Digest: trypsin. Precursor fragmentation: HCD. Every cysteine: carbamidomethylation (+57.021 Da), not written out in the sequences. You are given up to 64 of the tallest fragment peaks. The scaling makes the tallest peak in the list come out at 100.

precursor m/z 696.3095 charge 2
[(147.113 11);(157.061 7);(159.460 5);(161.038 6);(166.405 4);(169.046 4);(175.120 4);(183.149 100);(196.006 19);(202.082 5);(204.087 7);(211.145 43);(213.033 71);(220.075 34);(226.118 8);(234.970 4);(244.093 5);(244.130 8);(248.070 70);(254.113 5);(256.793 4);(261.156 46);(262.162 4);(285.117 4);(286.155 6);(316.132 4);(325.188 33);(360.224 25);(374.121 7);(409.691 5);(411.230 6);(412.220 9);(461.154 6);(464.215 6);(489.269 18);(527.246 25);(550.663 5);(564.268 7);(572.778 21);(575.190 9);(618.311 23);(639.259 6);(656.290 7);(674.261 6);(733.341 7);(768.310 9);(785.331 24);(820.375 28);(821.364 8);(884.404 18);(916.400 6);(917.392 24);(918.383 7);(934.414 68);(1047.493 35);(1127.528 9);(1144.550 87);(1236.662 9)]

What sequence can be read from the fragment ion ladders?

Since the precursor at m/z 696.3095 has charge 2+, its neutral mass is 1390.604 Da.

Stepping through the y ions from the C-terminus, beginning from water plus a proton (19.018):
y1 147.113: +128.095 = K
y2 261.156: +114.043 = N
y3 360.224: +99.068 = V
y4 489.269: +129.045 = E
y5 618.311: +129.042 = E
y6 733.341: +115.030 = D
y7 820.375: +87.034 = S
y8 934.414: +114.039 = N
y9 1047.493: +113.079 = L/I
y10 1144.550: +97.057 = P
How far from the last y ion to MH+? 247.06 = a gap (could be C(+57.02) + S, in either order)

These steps get as far as [247.06]PLNSDEEVNK, leaving the gaps open. Each L may be isoleucine.

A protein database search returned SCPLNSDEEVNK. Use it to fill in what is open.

247.06: SC[+57.0215], 247.063 by calculation
Total: 1390.603 Da calculated, 1390.604 Da from the precursor.

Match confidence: secure
Fragment annotation: 183.149 internal-PL-CO; 1144.550 y10; 248.070 b2; 934.414 y8; 261.156 y2; 211.145 internal-PL; 1047.493 y9; 220.075 a2; 325.188 internal-PLN; 820.375 y7; 360.224 y3; 527.246 internal-PLNSD; 917.392 y8-NH3; 618.311 y5; 572.778 y10^2; 489.269 y4; 147.113 y1; 1127.528 y10-NH3; 412.220 internal-PLNS; 244.130 y2-NH3; 733.341 y6; 564.268 y10-NH3^2; 374.121 internal-DEE; 656.290 internal-PLNSDE; 461.154 internal-SDEE; 916.400 y8-H2O; 202.082 internal-NS